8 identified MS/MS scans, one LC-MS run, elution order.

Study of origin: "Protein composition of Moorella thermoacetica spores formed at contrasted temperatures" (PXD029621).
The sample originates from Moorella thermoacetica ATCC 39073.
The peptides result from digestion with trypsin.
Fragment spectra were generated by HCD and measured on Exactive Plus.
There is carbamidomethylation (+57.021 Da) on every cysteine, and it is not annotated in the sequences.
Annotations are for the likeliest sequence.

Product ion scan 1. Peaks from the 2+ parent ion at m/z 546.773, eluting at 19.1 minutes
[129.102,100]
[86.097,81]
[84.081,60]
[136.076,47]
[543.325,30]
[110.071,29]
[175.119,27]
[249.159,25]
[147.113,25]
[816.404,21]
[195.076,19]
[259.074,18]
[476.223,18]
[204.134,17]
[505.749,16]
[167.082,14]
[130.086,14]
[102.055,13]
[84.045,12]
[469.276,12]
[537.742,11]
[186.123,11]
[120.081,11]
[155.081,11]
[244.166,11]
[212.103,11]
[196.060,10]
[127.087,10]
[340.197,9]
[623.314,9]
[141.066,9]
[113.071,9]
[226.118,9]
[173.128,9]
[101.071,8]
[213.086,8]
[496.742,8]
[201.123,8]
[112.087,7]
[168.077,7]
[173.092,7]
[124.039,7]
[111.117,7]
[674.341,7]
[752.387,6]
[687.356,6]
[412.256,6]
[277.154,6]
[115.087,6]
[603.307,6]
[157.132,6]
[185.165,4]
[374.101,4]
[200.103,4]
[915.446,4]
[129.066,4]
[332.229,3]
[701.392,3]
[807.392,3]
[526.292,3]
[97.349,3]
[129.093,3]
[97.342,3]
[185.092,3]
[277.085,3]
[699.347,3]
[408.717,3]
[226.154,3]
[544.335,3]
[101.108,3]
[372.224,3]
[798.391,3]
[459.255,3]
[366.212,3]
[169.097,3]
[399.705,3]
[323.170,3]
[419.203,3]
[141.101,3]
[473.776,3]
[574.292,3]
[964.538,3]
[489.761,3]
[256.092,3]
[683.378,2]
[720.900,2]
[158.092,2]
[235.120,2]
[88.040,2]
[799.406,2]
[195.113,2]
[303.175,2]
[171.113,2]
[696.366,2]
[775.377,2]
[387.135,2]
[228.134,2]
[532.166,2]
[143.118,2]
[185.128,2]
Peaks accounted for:
y1 147.11
y2 244.17
y4 412.26
y6 687.36
y7 816.40
b2 277.15
y1-H2O 129.10
y1-NH3 130.09
y2-H2O 226.15
y7-H2O 798.39
a2 249.16
E-H2O immonium 84.05
K-NH3 immonium 84.08
L/I immonium 86.10
Q immonium 101.07
K immonium 101.11
E immonium 102.06
Y immonium 136.08
Assignment: LYEQM[+15.9949]PAPK
P(correct): 99%
Next best: none
Molecular formula: C49H77N11O15S; Share of listed intensity explained: 45%; Bonds covered: 5 of 8; Source protein: NADH-quinone oxidoreductase subunit B (nuoB, Q2RJU6); Taxon: Moorella thermoacetica; Precursor neutral mass: 1091.531 Da

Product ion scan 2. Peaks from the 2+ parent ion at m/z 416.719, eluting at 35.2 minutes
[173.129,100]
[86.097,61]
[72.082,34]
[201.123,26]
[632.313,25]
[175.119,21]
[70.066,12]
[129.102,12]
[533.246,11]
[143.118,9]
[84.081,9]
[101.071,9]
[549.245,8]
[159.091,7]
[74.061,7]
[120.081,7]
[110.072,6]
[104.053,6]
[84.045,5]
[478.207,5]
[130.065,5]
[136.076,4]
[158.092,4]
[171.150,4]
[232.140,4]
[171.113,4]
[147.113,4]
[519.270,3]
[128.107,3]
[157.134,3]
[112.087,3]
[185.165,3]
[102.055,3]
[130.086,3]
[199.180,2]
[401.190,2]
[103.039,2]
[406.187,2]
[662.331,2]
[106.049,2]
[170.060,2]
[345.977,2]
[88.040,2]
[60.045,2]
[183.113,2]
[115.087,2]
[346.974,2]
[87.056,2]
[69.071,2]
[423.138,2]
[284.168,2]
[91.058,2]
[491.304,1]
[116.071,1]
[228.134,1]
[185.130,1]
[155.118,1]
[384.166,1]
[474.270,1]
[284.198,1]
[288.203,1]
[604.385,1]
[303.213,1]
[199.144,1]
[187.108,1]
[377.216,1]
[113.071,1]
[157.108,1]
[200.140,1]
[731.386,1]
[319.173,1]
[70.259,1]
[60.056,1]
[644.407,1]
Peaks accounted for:
y1 175.12
y2 232.14
y4 533.25
y5 632.31
y6 731.39
b2 201.12
y1-H2O 157.11
y1-NH3 158.09
y3-NH3 401.19
b2-H2O 183.11
a1 74.06
a2 173.13
VV-CO internal 171.15
VV internal 199.14
V immonium 72.08
D immonium 88.04
R-NH3 immonium 112.09
W immonium 159.09
Assignment: TVVDWGR
P(correct): 98%
Next best: none
Molecular formula: C37H57N11O11; Share of listed intensity explained: 52%; Bonds covered: 5 of 6; Precursor neutral mass: 831.423 Da

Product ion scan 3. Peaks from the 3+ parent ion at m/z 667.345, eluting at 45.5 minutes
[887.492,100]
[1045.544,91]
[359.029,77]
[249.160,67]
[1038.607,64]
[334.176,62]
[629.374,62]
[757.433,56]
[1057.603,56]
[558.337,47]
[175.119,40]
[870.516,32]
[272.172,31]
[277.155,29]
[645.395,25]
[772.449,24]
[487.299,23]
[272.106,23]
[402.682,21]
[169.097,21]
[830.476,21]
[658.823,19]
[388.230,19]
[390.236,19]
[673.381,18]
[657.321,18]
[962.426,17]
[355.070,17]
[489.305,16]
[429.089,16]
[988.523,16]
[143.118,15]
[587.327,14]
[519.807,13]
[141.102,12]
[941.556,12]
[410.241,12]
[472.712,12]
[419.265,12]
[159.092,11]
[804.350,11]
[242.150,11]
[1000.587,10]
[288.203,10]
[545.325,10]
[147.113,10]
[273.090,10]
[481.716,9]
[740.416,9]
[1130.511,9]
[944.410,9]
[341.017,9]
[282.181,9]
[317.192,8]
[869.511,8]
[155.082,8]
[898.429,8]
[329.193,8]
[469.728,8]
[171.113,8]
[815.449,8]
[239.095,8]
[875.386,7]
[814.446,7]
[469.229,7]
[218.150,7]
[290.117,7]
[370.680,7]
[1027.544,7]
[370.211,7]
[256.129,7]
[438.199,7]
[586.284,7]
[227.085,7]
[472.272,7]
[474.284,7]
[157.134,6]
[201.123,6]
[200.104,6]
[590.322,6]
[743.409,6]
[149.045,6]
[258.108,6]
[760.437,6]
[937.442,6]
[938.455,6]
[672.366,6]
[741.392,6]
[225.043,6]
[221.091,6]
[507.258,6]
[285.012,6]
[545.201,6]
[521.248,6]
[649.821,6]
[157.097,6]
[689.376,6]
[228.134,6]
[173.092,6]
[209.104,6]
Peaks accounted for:
y1 175.12
y3 317.19
y4 388.23
y5 487.30
y6 558.34
y7 629.37
y8 757.43
y9 870.52
y10 941.56
y11 1038.61
y11²⁺ 519.81
y14²⁺ 672.37
b2 157.10
b6 586.28
b7 657.32
b8 804.35
b8²⁺ 402.68
b9 875.39
b9²⁺ 438.20
b10 962.43
b10²⁺ 481.72
b12 1130.51
y13-NH3²⁺ 590.32
b10-CH4SO 898.43
b10-H2O 944.41
b10-H2O²⁺ 472.71
AAV internal 242.15
ASP internal 256.13
DAA internal 258.11
PAL internal 282.18
AAM[+15.9949] internal 290.12
QAAV internal 370.21
PALQ internal 410.24
Assignment: VGDKDAAM[+15.9949]ASPALQAAVAAAR
P(correct): 99%
Next best: none
Molecular formula: C83H142N26O29S; Share of listed intensity explained: 35%; Bonds covered: 15 of 20; Precursor neutral mass: 1999.013 Da

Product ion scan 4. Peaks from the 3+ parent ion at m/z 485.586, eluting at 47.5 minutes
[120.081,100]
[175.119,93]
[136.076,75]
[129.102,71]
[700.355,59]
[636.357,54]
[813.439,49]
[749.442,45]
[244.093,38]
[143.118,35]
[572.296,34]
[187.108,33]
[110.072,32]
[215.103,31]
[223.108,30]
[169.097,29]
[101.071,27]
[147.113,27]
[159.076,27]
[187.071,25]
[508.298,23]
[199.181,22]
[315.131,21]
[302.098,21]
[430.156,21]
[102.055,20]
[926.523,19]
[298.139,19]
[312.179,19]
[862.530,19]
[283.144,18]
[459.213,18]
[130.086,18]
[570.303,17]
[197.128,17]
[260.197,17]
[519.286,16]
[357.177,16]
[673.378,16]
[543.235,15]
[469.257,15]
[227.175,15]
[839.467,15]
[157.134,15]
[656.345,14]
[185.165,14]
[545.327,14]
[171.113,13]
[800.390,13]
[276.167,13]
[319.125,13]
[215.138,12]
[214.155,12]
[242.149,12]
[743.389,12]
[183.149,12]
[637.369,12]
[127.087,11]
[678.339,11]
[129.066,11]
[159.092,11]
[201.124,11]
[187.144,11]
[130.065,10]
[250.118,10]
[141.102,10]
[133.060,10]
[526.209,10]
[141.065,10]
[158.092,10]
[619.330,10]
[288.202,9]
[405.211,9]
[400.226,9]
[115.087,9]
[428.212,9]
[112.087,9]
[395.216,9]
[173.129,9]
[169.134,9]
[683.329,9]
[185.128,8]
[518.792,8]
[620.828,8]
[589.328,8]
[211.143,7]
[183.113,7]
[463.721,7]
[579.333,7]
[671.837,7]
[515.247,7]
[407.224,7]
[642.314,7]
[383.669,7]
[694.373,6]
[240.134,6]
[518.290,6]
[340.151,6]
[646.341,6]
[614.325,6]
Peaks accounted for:
y1 175.12
y2 312.18
y3 459.21
y4 572.30
y5 700.36
y6 813.44
y6²⁺ 407.22
y7 926.52
y10²⁺ 620.83
y11²⁺ 678.34
b2 215.10
b6 642.31
y1-NH3 158.09
y3-CH4SO 395.22
y4-CH4SO 508.30
y5-CH4SO 636.36
y5-NH3 683.33
y6-CH4SO 749.44
y7-CH4SO 862.53
y8-NH3²⁺ 519.29
y11-CH4SO²⁺ 646.34
a2 187.11
DAD internal 302.10
ADQ internal 315.13
DQL internal 357.18
ADQL internal 428.21
DADQ internal 430.16
Q immonium 101.07
H immonium 110.07
R-NH3 immonium 112.09
Assignment: VDADQLIQLM[+15.9949]HR
P(correct): 99%
Next best: none
Molecular formula: C61H103N19O20S; Share of listed intensity explained: 39%; Bonds covered: 9 of 11; Precursor neutral mass: 1453.736 Da

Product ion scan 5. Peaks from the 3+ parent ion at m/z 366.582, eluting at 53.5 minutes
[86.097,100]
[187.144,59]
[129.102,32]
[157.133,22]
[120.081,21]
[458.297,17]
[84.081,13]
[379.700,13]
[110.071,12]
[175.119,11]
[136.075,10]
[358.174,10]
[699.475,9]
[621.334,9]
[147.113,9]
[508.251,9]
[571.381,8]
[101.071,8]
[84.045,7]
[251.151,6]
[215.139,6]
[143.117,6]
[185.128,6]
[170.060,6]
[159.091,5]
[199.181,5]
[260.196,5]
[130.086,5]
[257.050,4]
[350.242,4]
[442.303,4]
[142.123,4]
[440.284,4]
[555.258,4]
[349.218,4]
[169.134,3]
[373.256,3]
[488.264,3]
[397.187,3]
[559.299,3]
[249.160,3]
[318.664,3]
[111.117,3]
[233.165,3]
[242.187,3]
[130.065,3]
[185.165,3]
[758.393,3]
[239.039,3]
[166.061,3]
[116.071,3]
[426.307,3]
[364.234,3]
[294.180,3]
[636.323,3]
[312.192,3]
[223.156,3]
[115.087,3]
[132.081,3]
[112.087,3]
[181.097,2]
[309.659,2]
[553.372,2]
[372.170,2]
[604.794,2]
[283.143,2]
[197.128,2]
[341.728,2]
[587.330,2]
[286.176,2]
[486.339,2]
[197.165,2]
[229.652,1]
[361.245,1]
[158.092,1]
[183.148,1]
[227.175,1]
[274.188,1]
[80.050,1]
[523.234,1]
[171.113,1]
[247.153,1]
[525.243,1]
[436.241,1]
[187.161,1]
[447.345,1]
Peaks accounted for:
y1 147.11
y2 260.20
y3 361.25
y4 458.30
y4²⁺ 229.65
y5 571.38
y6 699.48
y6²⁺ 350.24
y8²⁺ 442.30
b2 215.14
b3 286.18
y1-H2O 129.10
y1-NH3 130.09
y2-H2O 242.19
y4-H2O 440.28
y5-H2O 553.37
y6-NH3²⁺ 341.73
b2-H2O 197.13
a2 187.14
IA-CO internal 157.13
IA internal 185.13
LPT-H2O internal 294.18
LPT internal 312.19
IAIK internal 426.31
K-NH3 immonium 84.08
L/I immonium 86.10
Assignment: TIAIKLPTLK
P(correct): 99%
Next best: none
Molecular formula: C52H96N12O13; Share of listed intensity explained: 57%; Bonds covered: 8 of 9; Source protein: AAA ATPase (Moth_0291, Q2RLR4); Taxon: Moorella thermoacetica; Precursor neutral mass: 1096.724 Da

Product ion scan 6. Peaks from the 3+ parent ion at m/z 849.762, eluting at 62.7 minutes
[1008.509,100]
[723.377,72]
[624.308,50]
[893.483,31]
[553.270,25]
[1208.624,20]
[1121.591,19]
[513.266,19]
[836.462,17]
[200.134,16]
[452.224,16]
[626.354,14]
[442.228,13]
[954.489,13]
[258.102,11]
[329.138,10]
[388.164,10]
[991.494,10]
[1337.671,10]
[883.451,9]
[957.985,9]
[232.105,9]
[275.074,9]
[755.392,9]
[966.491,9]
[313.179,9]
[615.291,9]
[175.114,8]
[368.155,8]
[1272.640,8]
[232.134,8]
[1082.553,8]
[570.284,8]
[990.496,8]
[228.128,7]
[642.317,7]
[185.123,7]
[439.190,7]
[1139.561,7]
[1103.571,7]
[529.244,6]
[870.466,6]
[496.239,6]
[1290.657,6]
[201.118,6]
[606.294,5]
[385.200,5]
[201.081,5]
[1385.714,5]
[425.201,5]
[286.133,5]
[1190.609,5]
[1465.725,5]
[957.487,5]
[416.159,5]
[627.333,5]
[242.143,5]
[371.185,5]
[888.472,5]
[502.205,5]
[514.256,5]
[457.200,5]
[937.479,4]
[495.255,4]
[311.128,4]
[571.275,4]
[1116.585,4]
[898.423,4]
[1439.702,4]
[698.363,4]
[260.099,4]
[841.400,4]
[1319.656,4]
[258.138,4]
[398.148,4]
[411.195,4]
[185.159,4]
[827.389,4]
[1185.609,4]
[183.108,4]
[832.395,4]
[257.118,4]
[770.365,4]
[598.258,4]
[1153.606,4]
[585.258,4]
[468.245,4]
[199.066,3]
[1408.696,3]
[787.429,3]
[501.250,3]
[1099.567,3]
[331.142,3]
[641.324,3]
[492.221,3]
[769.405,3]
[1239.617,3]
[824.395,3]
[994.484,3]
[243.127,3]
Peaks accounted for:
y4 452.22
y5 553.27
y6 624.31
y7 723.38
y8 836.46
y9 893.48
y10 1008.51
y11 1121.59
y12 1208.62
y13 1337.67
y14 1408.70
y15 1465.73
b4 442.23
b5 513.27
b6 626.35
b7 755.39
b8 883.45
b9 954.49
b11 1082.55
b12 1139.56
y6-H2O 606.29
y10-H2O 990.50
y12-H2O 1190.61
y13-H2O 1319.66
y18-NH3²⁺ 824.40
b4-NH3 425.20
b5-H2O 495.26
b5-NH3 496.24
b10-NH3 994.48
Assignment: ALQEALEQAGAGAESLDGIVATGYGR
P(correct): 99%
Next best: none
Molecular formula: C108H175N31O40; Share of listed intensity explained: 56%; Bonds covered: 18 of 25; Precursor neutral mass: 2546.264 Da

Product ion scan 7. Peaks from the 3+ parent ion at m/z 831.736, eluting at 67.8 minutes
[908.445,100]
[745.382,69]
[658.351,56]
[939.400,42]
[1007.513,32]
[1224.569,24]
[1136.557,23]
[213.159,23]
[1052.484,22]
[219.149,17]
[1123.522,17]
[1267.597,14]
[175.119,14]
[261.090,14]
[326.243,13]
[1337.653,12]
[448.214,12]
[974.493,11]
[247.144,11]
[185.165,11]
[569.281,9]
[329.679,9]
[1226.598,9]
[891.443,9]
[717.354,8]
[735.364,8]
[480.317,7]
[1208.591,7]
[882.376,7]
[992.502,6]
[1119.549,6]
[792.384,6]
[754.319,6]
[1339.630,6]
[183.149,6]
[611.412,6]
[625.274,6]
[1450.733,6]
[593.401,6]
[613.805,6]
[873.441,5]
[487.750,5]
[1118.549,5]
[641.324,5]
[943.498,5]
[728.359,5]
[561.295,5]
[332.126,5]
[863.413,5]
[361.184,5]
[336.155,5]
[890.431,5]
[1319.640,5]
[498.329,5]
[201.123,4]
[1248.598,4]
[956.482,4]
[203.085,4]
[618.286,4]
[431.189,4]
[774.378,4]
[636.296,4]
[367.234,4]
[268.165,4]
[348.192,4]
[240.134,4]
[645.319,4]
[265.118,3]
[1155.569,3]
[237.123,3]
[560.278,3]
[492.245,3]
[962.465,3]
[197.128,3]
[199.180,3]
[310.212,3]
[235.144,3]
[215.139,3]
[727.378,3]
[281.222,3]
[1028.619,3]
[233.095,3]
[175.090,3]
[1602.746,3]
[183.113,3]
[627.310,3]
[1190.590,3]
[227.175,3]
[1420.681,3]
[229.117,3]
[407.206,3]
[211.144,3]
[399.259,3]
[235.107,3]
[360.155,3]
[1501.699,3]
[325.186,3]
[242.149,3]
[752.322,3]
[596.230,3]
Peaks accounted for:
y1 175.12
y3 361.18
y4 448.21
y5 561.30
y6 658.35
y6²⁺ 329.68
y7 745.38
y8 908.45
y9 1007.51
y10 1136.56
y11 1267.60
y13 1501.70
y14 1602.75
b2 247.14
b3 348.19
b5 492.25
b7 636.30
b8 735.36
b9 792.38
b11 992.50
b12 1155.57
b13 1226.60
y4-NH3 431.19
y6-NH3 641.32
y7-H2O 727.38
y7-NH3 728.36
y8-H2O 890.43
y10-H2O 1118.55
b7-H2O 618.29
b8-H2O 717.35
b9-H2O 774.38
b10-H2O 873.44
b11-H2O 974.49
b13-H2O 1208.59
b14-H2O 1339.63
a2 219.15
AM-CO internal 175.09
VT-H2O internal 183.11
PI-CO internal 183.15
VT internal 201.12
AM internal 203.09
PI internal 211.14
EV internal 229.12
ME-CO internal 233.10
YA internal 235.11
TY-CO internal 237.12
ME internal 261.09
TY internal 265.12
AME internal 332.13
TYA internal 336.16
MEV internal 360.16
y10-H2O M+1 1119.55
Assignment: VFTGSSGVGVTYAMEVYSPISGER
P(correct): 99%
Next best: none
Molecular formula: C110H169N27O37S; Share of listed intensity explained: 63%; Bonds covered: 19 of 23; Precursor neutral mass: 2492.186 Da

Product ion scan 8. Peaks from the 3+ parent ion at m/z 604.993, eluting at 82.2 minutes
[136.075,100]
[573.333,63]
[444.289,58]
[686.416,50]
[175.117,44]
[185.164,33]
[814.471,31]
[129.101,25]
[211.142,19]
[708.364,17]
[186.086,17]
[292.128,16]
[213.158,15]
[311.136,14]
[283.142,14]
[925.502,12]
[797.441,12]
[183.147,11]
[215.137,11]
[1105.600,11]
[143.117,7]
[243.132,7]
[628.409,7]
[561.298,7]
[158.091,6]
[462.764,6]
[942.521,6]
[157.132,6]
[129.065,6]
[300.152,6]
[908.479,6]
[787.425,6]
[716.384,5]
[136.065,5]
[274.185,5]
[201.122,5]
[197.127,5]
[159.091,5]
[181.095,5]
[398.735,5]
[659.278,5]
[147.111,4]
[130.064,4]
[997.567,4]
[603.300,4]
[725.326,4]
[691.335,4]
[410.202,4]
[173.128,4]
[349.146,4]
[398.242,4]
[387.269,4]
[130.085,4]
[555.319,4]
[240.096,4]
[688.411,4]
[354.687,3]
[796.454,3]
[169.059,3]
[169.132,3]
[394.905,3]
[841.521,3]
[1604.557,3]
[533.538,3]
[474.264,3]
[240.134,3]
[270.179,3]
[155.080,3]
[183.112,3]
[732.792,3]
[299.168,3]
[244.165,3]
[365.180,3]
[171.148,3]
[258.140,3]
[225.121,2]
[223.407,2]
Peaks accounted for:
y1 175.12
y2 274.19
y3 387.27
y4 444.29
y5 573.33
y6 686.42
y7 814.47
y8 942.52
y9 1105.60
b2 213.16
b3 270.18
b5 561.30
b6 708.36
y1-NH3 158.09
y5-H2O 555.32
y7-H2O 796.45
y7-NH3 797.44
y7-H2O²⁺ 398.74
y8-NH3 925.50
y8-H2O²⁺ 462.76
b6-NH3 691.34
a2 185.16
GQ internal 186.09
LE-CO internal 215.14
LE-H2O internal 225.12
LE internal 243.13
YF-CO internal 283.14
QY internal 292.13
LGQ internal 299.17
LEG internal 300.15
YF internal 311.14
GQY internal 349.15
Y immonium 136.08
Assignment: VLGQYFYQQLEGLVR
P(correct): 99%
Next best: none
Molecular formula: C85H129N21O23; Share of listed intensity explained: 73%; Bonds covered: 12 of 14; Precursor neutral mass: 1811.957 Da